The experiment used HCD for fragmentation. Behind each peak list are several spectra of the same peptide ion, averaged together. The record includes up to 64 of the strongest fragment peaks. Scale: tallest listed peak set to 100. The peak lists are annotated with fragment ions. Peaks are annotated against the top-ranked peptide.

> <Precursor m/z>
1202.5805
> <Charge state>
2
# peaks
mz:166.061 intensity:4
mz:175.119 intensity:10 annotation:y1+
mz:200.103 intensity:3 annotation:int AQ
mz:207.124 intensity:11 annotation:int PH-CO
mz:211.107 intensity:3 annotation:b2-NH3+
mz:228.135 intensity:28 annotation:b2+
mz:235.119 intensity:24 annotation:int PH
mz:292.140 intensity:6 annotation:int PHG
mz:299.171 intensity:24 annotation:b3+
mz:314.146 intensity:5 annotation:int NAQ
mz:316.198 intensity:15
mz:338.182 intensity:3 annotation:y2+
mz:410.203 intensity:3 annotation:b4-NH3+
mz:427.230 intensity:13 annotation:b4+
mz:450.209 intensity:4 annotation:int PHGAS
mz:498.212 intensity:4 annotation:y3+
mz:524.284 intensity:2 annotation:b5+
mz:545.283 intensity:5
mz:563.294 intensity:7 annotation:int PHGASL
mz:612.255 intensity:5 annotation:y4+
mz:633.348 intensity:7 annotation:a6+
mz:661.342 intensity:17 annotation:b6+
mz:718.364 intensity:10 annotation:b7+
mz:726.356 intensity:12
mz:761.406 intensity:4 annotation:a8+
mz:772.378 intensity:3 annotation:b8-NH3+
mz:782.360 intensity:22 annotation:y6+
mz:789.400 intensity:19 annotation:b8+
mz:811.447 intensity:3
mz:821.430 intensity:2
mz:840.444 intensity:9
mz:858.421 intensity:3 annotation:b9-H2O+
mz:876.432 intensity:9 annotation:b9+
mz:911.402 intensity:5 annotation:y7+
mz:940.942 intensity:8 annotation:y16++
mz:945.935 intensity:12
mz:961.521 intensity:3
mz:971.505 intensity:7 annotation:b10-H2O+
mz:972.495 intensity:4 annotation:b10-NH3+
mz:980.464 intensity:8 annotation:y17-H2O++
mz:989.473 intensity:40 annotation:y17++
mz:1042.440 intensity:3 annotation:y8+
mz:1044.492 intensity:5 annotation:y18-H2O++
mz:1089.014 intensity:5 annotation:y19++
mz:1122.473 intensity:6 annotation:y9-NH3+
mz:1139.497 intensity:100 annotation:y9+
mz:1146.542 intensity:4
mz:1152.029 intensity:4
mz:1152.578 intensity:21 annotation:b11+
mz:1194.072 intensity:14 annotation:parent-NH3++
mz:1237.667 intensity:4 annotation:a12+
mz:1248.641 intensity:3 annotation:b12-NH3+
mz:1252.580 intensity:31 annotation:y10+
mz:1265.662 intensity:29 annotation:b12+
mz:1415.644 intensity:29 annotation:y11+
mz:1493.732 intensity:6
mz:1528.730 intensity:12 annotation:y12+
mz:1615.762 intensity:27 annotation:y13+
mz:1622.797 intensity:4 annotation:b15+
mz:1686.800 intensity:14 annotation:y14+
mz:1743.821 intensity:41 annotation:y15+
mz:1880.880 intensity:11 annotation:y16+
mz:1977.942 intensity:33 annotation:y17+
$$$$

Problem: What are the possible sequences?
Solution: LNAQPHGASLYLPMEGLNC[+57.0215]YR
Reliability: 99%

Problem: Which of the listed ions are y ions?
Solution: y1, y2, y3, y4, y6, y7, y8, y9, y10, y11, y12, y13, y14, y15, y16, y17 and y19.

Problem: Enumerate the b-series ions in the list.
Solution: b2, b3, b4, b5, b6, b7, b8, b9, b11, b12 and b15.

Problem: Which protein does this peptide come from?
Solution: Aromatic-amino-acid aminotransferase (tyrB, P04693), residues 56 to 76.

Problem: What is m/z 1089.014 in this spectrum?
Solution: Assignment for m/z 1089.014: y19++, i.e. the last 19 residues (AQPHGASLYLPMEGLNCYR), charge 2+.